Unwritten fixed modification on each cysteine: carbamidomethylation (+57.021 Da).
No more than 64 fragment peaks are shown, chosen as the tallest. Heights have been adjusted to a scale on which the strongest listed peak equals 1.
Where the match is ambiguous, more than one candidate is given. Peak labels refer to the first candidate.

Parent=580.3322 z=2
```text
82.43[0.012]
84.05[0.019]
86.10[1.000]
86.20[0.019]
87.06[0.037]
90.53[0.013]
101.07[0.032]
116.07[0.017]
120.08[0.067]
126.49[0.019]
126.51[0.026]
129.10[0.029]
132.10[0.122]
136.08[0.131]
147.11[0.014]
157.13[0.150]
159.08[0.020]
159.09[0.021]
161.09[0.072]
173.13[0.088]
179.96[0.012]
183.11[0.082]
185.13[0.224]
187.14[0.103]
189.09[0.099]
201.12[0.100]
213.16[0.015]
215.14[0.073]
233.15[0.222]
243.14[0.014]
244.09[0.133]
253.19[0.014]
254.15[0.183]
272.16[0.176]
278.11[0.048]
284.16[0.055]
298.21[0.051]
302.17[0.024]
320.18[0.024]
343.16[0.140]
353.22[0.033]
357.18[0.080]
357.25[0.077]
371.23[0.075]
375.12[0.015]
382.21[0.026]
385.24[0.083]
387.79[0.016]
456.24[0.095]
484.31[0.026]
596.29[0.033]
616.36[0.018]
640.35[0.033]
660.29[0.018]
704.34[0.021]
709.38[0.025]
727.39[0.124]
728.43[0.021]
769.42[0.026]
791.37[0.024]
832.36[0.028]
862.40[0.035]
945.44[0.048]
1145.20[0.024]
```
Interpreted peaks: 132.10 y1 +L, 233.15 y2 +T, 320.18 y3 +S, 201.12 b2 +IS, 272.16 b3 +A, 385.24 b4 +I, 484.31 b5 +V, 727.39 b7 +DQ, 215.14 y2-H2O, 302.17 y3-H2O, 183.11 b2-H2O, 254.15 b3-H2O, 709.38 b7-H2O, 173.13 a2, 357.25 a4, 157.13 internal AI-CO, 159.08 internal SA, 161.09 internal ST-CO, 185.13 internal AI, 189.09 internal ST, 213.16 internal IV, 244.09 internal DQ, 343.16 internal VDQ, 357.18 internal DQI, 371.23 internal SAIV, 456.24 internal IVDQ, 84.05 immonium Q-NH3, 86.10 immonium L/I, 101.07 immonium Q
Top candidate: ISAIVDQISTL (confidence 99%)
Mods: none
Monoisotopic mass: 1158.6496 Da
Mass error: +0.2 ppm
Matched intensity: 76%
Source protein: Uncharacterized protein (SMACR_08889, A0A8S9A0H7)
Residues: 191-201
Observed mass: 1158.650 Da

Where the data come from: This sample is of Sordaria macrospora origin. Sample conditions: strain: R19027 (wild type); genotype: wild type; genome: PRJNA391581; material: mycelium; time: 7 days; medium: BMM liquid medium; method: trypsin digestion, pH 8. Protease: trypsin.